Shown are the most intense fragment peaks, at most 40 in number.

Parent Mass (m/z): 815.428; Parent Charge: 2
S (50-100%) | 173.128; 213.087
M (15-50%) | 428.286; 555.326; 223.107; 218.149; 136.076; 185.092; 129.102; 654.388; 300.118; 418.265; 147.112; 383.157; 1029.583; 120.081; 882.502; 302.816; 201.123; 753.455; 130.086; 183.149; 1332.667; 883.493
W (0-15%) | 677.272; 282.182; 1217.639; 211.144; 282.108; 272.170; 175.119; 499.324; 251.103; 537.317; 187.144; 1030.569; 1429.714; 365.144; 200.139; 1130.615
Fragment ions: 147.112 (y1 +K); 218.149 (y2 +A); 418.265 (y4 +SL); 555.326 (y5 +H); 654.388 (y6 +V); 753.455 (y7 +V); 882.502 (y8 +E); 1029.583 (y9 +F); 1130.615 (y10 +T); 1217.639 (y11 +S); 1332.667 (y12 +D); 1429.714 (y13 +P); 201.123 (b2 +SL); 129.102 (y1-H2O); 130.086 (y1-NH3); 200.139 (y2-H2O); 537.317 (y5-H2O); 173.128 (a2); 183.149 (int. LP-CO); 185.092 (int. PD-CO); 211.144 (int. LP); 213.087 (int. PD); 282.108 (int. PDS-H2O); 300.118 (int. PDS); 677.272 (int. PDSTFE); 120.081 (imm F)
Call: SLPDSTFEVVHSLAK
Chance of being right: 0.99
Close rivals: n/a
Modifications: none
Formula: C73H116N18O24
Theoretical neutral mass: 1628.8410 Da
Backbone bonds with an ion: 12 of 14
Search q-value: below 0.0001
Neutral mass: 1628.841 Da

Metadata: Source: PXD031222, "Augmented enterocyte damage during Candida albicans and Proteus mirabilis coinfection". Organisms in this study: Candida albicans and Proteus mirabilis HI4320. The study asks why coinfection of enterocytes with Candida albicans and Proteus mirabilis causes more host cell damage than either microbe alone. For proteomics, P. mirabilis was grown in plain cell culture medium (KBM) or in Candida-conditioned KBM (CCM) for 5 h. Bacterial pellets (proteome) and supernatants (secretome) were analysed to compare hemolysin HpmA abundance. Sample details: strain: HI4320; medium: KBM cell culture medium; treatment: none (unconditioned medium); time: 5 h. Peptides were produced with trypsin as the protease. Source instrument: Q Exactive HF.